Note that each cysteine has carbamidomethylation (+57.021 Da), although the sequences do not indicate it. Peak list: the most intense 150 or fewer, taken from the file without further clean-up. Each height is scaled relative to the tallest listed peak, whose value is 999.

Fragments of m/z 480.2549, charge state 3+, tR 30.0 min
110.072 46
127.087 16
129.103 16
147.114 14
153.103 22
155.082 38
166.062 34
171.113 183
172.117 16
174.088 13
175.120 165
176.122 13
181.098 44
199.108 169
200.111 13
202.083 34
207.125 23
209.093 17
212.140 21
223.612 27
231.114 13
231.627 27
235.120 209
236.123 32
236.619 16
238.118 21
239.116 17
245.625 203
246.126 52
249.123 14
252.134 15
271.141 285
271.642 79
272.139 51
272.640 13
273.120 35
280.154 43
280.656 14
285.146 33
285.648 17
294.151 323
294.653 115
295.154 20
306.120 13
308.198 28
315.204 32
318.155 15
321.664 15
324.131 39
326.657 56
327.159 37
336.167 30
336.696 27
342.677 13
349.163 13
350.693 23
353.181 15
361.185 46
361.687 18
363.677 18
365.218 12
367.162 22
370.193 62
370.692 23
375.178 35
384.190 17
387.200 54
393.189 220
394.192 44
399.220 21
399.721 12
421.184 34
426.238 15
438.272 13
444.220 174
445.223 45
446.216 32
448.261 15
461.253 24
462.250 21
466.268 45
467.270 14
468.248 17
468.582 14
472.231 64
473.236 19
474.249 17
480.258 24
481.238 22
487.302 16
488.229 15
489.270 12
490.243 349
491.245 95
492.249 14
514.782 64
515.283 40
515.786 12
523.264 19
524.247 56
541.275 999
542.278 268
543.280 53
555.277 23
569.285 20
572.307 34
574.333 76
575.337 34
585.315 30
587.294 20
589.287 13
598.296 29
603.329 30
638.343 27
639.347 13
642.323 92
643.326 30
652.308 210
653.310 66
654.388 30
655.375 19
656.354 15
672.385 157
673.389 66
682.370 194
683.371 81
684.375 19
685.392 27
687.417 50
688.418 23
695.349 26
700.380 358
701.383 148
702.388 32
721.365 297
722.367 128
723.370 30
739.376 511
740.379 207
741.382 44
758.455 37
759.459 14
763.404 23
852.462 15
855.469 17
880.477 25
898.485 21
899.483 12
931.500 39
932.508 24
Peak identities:
y5 541.275
y7 739.376
b7 700.380
b5 490.243
b6^2 294.151
y7-H2O 721.365
y5^2 271.141
y5 13C 542.278
b4 393.189
b2 235.120
y7 13C 740.379
b5^2 245.625
b7-H2O 682.370
internal PT-CO 171.113
y4 444.220
internal PT 199.108
y1 175.120
a7 672.385
b7 13C 701.383
y7-H2O 13C 722.367
b6^2 13C 294.653
b5 13C 491.245
y6 642.323
b7-H2O 13C 683.371
y5^2 13C 271.642
a7 13C 673.389
y10-H2O^2 514.782
b5-H2O 472.231
y7^2 370.193
y5-NH3 524.247
y3 387.200
y5 13C2 543.280
b5^2 13C 246.126
y2-H2O 272.139
y7-H2O^2 361.185
immonium H 110.072
y4 13C 445.223
b4 13C 394.192
internal PT-H2O 181.098
y7 13C2 741.382
y10-H2O^2 13C 515.283
y9-H2O 931.500
internal GP 155.082
y2-NH3 273.120
b4-H2O 375.178
b6-H2O^2 285.146
b7 13C2 702.388
b2 13C 236.123
b3 336.167
y7-H2O 13C2 723.370
y6 13C 643.326
internal PPL 308.198
b9-H2O 880.477
y9-H2O 13C 932.508
prec^3 480.258
b7^2 350.693
y7^2 13C 370.692
a2 207.125
internal PGPD 367.162
b8^2 399.220
a5 462.250
b9 898.485
b6-H2O 569.285
b6^2 13C2 295.154
b6 587.294
b7-H2O 13C2 684.375
b5-H2O 13C 473.236
y5-H2O 523.264
y7-H2O^2 13C 361.687
internal HT 239.116
prec-H2O^3 474.249
b6-H2O^2 13C 285.648
b5-H2O^2 236.619
internal PT-CO 13C 172.117
internal GP-CO 127.087
internal TGPP 353.181
b3-H2O 318.155
y6^2 321.664
internal GPP 252.134
y8 852.462
b5 13C2 492.249
y1 13C 176.122
internal PT 13C 200.111
y10-H2O^2 13C2 515.786
b8^2 13C 399.721
b9 13C 899.483
b10-H2O^2 489.270
internal GPPL 365.218
Rank 1: PHTGPPLPTPGPDR (0.99)
Calculated mass: 1437.7365 Da; Matched intensity: 82%; Backbone bonds with an ion: 11 of 13; Source protein: Carbohydrate sulfotransferase 12 (CHST12, Q9NRB3); Location: 43-56; Protein's organism: Homo sapiens; Neutral mass: 1437.743 Da

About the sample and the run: Source species: Homo sapiens. The digestion used trypsin. The data were collected using HCD fragmentation.